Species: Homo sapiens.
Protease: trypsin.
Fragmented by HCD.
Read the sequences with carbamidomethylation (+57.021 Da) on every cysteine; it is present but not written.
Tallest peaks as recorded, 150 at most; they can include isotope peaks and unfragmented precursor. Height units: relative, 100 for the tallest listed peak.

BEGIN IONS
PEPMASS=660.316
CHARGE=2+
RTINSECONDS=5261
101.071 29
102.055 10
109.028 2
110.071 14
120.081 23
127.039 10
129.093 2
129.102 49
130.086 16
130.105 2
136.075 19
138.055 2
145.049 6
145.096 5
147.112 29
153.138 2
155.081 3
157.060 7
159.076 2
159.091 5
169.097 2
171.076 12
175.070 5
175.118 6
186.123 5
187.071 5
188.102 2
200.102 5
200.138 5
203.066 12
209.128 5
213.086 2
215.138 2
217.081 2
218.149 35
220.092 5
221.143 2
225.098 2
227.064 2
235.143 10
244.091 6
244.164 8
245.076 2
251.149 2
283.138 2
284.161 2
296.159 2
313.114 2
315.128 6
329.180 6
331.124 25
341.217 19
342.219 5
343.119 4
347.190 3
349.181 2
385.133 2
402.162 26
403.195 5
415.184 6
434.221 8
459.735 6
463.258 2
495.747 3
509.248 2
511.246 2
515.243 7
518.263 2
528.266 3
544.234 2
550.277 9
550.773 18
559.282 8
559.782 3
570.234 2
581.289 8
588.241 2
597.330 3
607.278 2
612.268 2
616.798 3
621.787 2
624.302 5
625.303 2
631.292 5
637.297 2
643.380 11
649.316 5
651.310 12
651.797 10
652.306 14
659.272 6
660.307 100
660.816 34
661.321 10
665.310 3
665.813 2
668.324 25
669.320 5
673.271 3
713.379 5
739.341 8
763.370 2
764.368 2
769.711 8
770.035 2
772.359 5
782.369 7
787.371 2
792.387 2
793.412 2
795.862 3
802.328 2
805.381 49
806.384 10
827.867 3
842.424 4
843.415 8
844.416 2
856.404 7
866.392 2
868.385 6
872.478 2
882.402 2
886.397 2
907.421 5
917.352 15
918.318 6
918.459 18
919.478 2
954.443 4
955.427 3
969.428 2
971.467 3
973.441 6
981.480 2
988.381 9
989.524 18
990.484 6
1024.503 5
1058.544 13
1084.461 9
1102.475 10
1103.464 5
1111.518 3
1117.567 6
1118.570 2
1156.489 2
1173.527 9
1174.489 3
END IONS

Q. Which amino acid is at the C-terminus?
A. Lysine [K].

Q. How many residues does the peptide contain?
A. A total of 12 residues.

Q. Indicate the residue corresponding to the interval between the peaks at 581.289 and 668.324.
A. Gap: 87.035 | Match: serine (S) | Residue mass: 87.032

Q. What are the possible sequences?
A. SDQALHSFSEAK
Assignment confidence: confident
Could also be: none in contention

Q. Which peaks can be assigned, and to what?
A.
129.102,y1-H2O
805.381,y7
218.149,y2
101.071,Q immonium
147.112,y1
402.162,b4
668.324,y6
331.124,b3
120.081,F immonium
550.773,y10-NH3++
989.524,y9
918.459,y8
130.086,y1-NH3
652.306,b6
110.071,H immonium
203.066,b2
651.310,p-H2O++
1102.475,b10
102.055,E immonium
806.384,y7 isotope
651.797,p-NH3++
1173.527,b11
1084.461,b10-H2O
550.277,y10-H2O++
739.341,b7
434.221,y4
581.289,y5
559.282,y10++
515.243,b5
315.128,internal-DQA
973.441,b9
244.091,internal-DQ
329.180,y3-H2O
1117.567,y10
459.735,y8++
868.385,b8-H2O
175.070,a2
200.138,y2-H2O
403.195,y7++
200.102,internal-QA
559.782,y10++ isotope
616.798,y11++
955.427,b9-H2O
347.190,y3
787.371,y7-H2O
225.098,internal-HS
251.149,internal-LH
886.397,b8
1118.570,y10 isotope
385.133,b4-NH3
1156.489,b11-NH3
130.105,y1-H2O isotope
313.114,b3-H2O
217.081,internal-SE

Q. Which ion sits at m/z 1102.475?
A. The ion observed at m/z 1102.475 is b10. It represents the first 10 residues (SDQALHSFSE), charge 1+.

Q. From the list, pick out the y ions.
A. y1, y2, y3, y4, y5, y6, y7, y8, y9, y10 and y11.

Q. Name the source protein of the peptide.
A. Lymphocyte antigen 75 (LY75, O60449), residues 1549 to 1560.